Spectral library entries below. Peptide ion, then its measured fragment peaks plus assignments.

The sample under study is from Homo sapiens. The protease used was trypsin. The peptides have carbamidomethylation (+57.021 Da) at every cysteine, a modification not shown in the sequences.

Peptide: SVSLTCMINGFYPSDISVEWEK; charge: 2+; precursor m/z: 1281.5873
2562.165=100% = p; 1189.567=21% = y10; 2560.262=19%;
591.270=15% = y4; 1373.606=12% = b12; 2376.115=12% = y20;
2544.149=9%; 599.261=9%; 1352.630=9% = y11;
1210.532=6% = b11; 462.231=6% = y3; 892.420=6% = b8;
874.408=5% = b8-H2O; 2542.276=4%; 690.338=4% = y5;
2456.197=4%; 2530.133=4%; 1345.613=4% = a12;
1193.525=3% = b11-NH3; 778.378=3%; 2289.034=3% = y19;
813.400=3%; 1026.453=3%; 777.374=3% = y6;
1556.744=3% = y13; 2009.931=3%; 779.323=3% = b7;
2547.169=3%; 688.315=3%; 1034.976=3%;
1670.775=3% = y14; 1949.868=3%; 761.334=2% = b7-H2O;
1038.459=2%; 1175.530=2%; 2468.202=2%;
856.390=2%; 1064.455=2%; 1201.600=2%;
1356.595=2% = b12-NH3; 1069.490=2%; 1192.526=2% = b11-H2O;
411.187=2%; 1273.611=2%; 2238.003=2%;
891.475=2%; 1063.494=2% = b10; 460.274=2% = a5;
1006.441=2%; 977.958=2%; 1211.575=2%;
1400.610=2%; 1365.582=2%; 310.138=2%;
1138.444=2%; 369.209=2% = b4-H2O; 1069.518=2%;
488.268=2% = b5; 299.133=2%; 918.897=1%;
926.488=1%; 1234.638=1%; 984.442=1%;
1275.138=1%
Confidence: confident

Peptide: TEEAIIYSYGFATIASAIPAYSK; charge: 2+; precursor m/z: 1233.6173
565.297=100% = y5; 2465.230=75%; 544.260=30% = b5;
907.485=25% = y9; 678.379=22% = y6; 657.346=18% = b6;
1396.752=16% = y14; 1121.619=12% = y11; 2384.276=12%;
1225.119=10% = p-NH3^2; 1051.506=10%; 2468.161=9%;
431.170=8% = b4; 1102.010=8%; 657.330=8%;
836.442=7% = y8; 1025.035=7%; 532.279=7%;
821.418=7%; 1217.609=7%; 1070.509=5% = b9;
707.324=5%; 234.141=5% = y2; 1345.628=5% = b12;
820.420=5% = b7; 1127.525=5% = b10; 651.403=4%;
1158.061=4%; 2109.085=4%; 890.437=4%;
858.478=4%; 1137.530=4%; 572.286=4%;
775.349=4%; 1340.729=4%; 1054.100=4%;
528.306=4%; 1020.570=4% = y10; 1015.447=4%;
576.231=3%; 749.425=3% = y7; 859.926=3%;
774.377=3%; 1227.052=3%; 516.264=3% = a5;
1646.866=3% = y16; 509.234=3%; 749.444=3%;
499.235=3%; 567.315=3%; 1062.516=3%;
795.351=3%; 822.450=3%; 1181.570=3%;
1076.697=3%; 419.196=3%; 1560.808=3%;
528.253=3%; 1133.031=3%; 566.244=3%;
1024.520=3%; 1216.136=3%; 398.211=3%;
705.460=3%
Confidence: confident